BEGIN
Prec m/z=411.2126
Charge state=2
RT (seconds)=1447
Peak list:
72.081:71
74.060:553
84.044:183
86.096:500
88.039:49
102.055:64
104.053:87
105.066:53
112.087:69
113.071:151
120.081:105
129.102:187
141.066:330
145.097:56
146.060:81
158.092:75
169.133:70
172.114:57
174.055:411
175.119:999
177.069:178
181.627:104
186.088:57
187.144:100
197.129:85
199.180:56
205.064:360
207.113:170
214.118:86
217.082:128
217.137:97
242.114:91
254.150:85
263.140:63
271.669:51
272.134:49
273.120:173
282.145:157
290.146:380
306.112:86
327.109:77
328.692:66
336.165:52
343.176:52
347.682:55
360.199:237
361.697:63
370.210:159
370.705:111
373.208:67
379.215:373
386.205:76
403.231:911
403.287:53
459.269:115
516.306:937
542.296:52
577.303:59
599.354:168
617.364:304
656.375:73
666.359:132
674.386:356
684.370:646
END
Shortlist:
  M(+15.99)GTLIDR	99%
Modifications: oxidation on M1; Calculated monoisotopic mass: 820.4113 Da; Error: -0.8 ppm; Intensity explained: 53%; Bond coverage: 6 of 6; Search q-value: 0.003; Residues whose order the peaks leave open: none
Peaks accounted for: 74.060 -> immonium T, 86.096 -> immonium L/I, 88.039 -> immonium D, 104.053 -> immonium M, 112.087 -> immonium R-NH3, 141.066 -> b_2-CH4SO, 158.092 -> y_1-NH3, 175.119 -> y_1, 177.069 -> a_2, 205.064 -> b_2, 242.114 -> b_3-CH4SO, 272.134 -> y_2-H2O, 273.120 -> y_2-NH3, 290.146 -> y_2, 306.112 -> b_3, 328.692 -> y_6-H2O^2, 379.215 -> parent-CH4SO^2, 386.205 -> y_3-NH3, 403.231 -> y_3, 599.354 -> y_5-H2O, 617.364 -> y_5, 656.375 -> y_6-H2O, 674.386 -> y_6

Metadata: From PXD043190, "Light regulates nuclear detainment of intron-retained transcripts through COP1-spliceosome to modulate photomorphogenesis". The sample was prepared from Arabidopsis thaliana. Conditions of this sample: genotype: DCS1 overexpression (YFP tag); treatment: immunoprecipitation bait DCS1 (YFP tag). Digestion of the proteins employed trypsin. The mass spectrometer used was Orbitrap Fusion, with HCD as the fragmentation method.